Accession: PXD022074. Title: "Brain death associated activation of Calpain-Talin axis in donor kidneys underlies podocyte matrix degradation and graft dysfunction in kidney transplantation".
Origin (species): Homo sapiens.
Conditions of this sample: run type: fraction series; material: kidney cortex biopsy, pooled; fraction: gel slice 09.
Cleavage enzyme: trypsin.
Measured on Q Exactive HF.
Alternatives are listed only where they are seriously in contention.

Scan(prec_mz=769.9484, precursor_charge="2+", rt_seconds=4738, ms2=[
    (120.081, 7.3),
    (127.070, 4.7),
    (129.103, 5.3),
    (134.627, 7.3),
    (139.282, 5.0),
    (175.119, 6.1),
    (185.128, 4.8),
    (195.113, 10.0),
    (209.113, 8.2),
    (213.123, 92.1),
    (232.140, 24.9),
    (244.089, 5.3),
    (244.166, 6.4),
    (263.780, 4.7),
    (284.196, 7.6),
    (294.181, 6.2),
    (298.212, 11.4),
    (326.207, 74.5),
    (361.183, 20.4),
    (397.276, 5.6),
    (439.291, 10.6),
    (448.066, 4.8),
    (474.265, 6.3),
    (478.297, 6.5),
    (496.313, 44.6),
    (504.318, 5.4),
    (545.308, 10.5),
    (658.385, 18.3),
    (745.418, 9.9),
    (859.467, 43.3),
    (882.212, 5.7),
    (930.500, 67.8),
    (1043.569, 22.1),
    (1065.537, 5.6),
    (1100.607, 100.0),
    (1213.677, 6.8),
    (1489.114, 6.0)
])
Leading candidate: [+42.0106]-LGLLGLANSLAIEGR 90%
Matched intensity: 83%
Bonds covered: 13 of 14
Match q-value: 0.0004
Protein match: Peroxisomal multifunctional enzyme type 2 (HSD17B4, P51659)
Taxon: Homo sapiens
Residues the ladder does not order: L1-G2
What each peak is: 1100.607 -> y11, 213.123 -> b2, 326.207 -> b3, 930.500 -> y9, 496.313 -> b5, 859.467 -> y8, 232.140 -> y2, 361.183 -> y3, 658.385 -> y6, 298.212 -> a3, 439.291 -> b4, 545.308 -> y5, 195.113 -> b2-H2O, 745.418 -> y7, 284.196 -> int(GLL), 1213.677 -> y12, 478.297 -> b5-H2O, 474.265 -> y4, 175.119 -> y1, 185.128 -> a2